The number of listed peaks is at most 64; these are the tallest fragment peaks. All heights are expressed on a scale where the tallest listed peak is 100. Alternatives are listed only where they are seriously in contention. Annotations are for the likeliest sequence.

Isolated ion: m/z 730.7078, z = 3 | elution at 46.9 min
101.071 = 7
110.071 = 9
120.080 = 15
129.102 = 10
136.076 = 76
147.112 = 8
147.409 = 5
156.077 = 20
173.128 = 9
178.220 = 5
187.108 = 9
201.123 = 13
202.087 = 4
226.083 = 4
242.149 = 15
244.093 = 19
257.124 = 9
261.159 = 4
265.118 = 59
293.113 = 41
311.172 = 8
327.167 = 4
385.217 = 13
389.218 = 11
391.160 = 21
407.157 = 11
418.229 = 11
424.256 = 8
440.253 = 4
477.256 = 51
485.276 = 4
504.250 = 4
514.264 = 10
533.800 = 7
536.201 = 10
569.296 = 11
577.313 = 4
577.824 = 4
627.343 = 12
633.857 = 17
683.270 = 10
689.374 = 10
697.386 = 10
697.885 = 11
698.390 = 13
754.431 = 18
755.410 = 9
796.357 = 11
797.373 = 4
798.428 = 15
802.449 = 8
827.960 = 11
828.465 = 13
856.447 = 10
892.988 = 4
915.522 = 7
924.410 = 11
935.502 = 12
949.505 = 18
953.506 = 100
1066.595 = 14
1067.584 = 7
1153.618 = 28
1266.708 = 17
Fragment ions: 156.077 is y1, 257.124 is y2, 385.217 is y3, 514.264 is y4, 627.343 is y5, 755.410 is y6, 856.447 is y7, 953.506 is y8, 477.256 is y8^2+, 1066.595 is y9, 533.800 is y9^2+, 1153.618 is y10, 577.313 is y10^2+, 1266.708 is y11, 633.857 is y11^2+, 697.885 is y12^2+, 754.431 is y13^2+, 827.960 is y14^2+, 949.505 is y16^2+, 293.113 is b2, 407.157 is b3, 536.201 is b4, 683.270 is b5, 796.357 is b6, 924.410 is b7, 935.502 is y8-H2O, 689.374 is y12-NH3^2+, 265.118 is a2, 173.128 is LS-CO internal, 201.123 is LS internal, 226.083 is EN-H2O internal, 242.149 is LQ internal, 244.093 is EN internal, 261.159 is FL internal, 327.167 is PTQ internal, 389.218 is FLQ internal, 391.160 is NEF internal, 440.253 is LPTQ internal, 504.250 is NEFL internal, 569.296 is PTQLE internal, 697.386 is PTQLEK internal, 101.071 is imm(Q), 110.071 is imm(H), 120.080 is imm(F), 136.076 is imm(Y), 577.824 is y10^2+ isotope, 698.390 is y12^2+ isotope, 797.373 is b6 isotope, 828.465 is y14^2+ isotope, 1067.584 is y9 isotope
Putative IDs: {"YENEFLQLSLPTQLEKTH": 0.99}
PTMs: none
Calculated monoisotopic mass: 2189.1004 Da
Bond coverage: 16 of 17
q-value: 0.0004
Cleavage: one end was not made by the enzyme

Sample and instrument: Conditions of this sample: run type: standard; material: synthetic tryptic peptide pool. The measurements used Orbitrap Fusion ETD as the mass spectrometer and HCD for fragmentation. The peptides are synthetic standards.